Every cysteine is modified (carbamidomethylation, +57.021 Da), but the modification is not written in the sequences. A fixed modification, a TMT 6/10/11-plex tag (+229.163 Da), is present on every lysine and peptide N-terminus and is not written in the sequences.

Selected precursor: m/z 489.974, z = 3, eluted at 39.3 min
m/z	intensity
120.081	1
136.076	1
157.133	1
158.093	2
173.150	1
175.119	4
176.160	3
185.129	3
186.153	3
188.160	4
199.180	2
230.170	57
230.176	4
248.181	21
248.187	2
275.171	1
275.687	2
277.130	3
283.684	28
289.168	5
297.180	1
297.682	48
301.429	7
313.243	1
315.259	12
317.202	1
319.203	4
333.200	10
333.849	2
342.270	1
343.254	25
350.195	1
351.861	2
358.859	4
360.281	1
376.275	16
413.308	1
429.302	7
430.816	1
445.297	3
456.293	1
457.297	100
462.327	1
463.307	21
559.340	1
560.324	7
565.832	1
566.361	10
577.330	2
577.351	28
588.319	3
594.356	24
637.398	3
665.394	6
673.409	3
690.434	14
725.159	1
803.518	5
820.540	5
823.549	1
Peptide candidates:
1. INHALLNSK (prob. 99%)
Modifications: only the fixed ones
Share of listed intensity explained: 77%
Backbone bonds with an ion: 8 of 8
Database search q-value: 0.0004
Source protein: Unconventional myosin-IXa (Myo9a, Q8C170)
Location: 514-522
Species: Mus musculus
Measured neutral mass: 1466.900 Da
Residues the ladder does not order: none
Peaks accounted for:
- 157.13: int(AL-CO)
- 185.13: int(AL)
- 230.17: whole tag
- 289.17: b3-NH3^2
- 297.68: b3^2
- 315.26: a1
- 333.20: b4^2
- 343.25: b1
- 376.28: y1
- 429.30: a2
- 445.30: y2-H2O
- 457.30: b2
- 463.31: y2
- 559.34: y3-H2O
- 560.32: y3-NH3
- 566.36: a3
- 577.33: b3-NH3
- 577.35: y3
- 594.36: b3
- 637.40: a4
- 665.39: b4
- 673.41: y4-NH3
- 690.43: y4
- 803.52: y5

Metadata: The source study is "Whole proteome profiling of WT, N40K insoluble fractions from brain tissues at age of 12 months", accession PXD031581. The sample material stems from Mus musculus. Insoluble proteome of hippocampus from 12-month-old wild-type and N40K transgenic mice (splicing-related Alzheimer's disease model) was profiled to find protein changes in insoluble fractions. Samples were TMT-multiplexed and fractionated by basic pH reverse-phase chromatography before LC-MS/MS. Sample details: run type: fraction series; material: hippocampus; time: 12 months of age; extract: RIPA-insoluble fraction (8 M urea, 2% SDS); tmt mix: wild type and N40K transgenic; fraction: 28. The digestion used trypsin. MS/MS on Q Exactive HF, fragmentation by HCD.